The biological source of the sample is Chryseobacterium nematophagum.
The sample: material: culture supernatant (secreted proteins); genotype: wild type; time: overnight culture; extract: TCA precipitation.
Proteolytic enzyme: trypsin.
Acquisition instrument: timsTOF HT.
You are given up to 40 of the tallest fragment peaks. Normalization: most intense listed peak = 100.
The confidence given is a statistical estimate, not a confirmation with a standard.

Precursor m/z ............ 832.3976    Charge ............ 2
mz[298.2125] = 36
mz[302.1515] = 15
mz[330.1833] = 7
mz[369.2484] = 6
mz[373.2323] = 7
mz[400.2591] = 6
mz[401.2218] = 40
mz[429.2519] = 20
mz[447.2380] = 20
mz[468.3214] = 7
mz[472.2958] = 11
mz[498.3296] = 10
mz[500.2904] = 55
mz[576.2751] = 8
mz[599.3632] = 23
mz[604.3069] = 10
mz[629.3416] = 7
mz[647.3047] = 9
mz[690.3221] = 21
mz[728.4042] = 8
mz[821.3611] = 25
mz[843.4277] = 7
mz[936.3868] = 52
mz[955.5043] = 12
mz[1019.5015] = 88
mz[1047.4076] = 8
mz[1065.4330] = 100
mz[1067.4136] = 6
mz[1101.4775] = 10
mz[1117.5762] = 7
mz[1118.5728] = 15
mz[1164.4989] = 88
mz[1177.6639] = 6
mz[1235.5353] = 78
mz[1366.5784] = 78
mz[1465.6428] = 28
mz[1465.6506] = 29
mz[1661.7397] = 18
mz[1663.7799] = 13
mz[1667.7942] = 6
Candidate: VVVMAVEDMNEWNK, probability 99%
Modifications: none | Molecular formula: C72H114N18O23S2 | Calculated mass: 1662.7746 Da | Error: +3.7 ppm | Intensity explained: 73% | Protein match: OmpA family protein (D1632_04170, A0A3M7LHT4) | Taxon: Chryseobacterium nematophagum | Precursor neutral mass: 1662.781 Da | Order not fixed by the main ion series: W12-K14
Ion assignments:
| m/z | ion |
|---|---|
| 447.2380 | y3 +WNK |
| 576.2751 | y4 +E |
| 690.3221 | y5 +N |
| 821.3611 | y6 +M |
| 936.3868 | y7 +D |
| 1065.4330 | y8 +E |
| 1164.4989 | y9 +V |
| 1235.5353 | y10 +A |
| 1366.5784 | y11 +M |
| 1465.6428 | y12 +V |
| 298.2125 | b3 +VVV |
| 429.2519 | b4 +M |
| 500.2904 | b5 +A |
| 599.3632 | b6 +V |
| 728.4042 | b7 +E |
| 843.4277 | b8 +D |
| 472.2958 | a5 |
| 1663.7799 | parent |
| 302.1515 | int(VMA) |
| 330.1833 | int(VVM) |
| 401.2218 | int(VVMA) |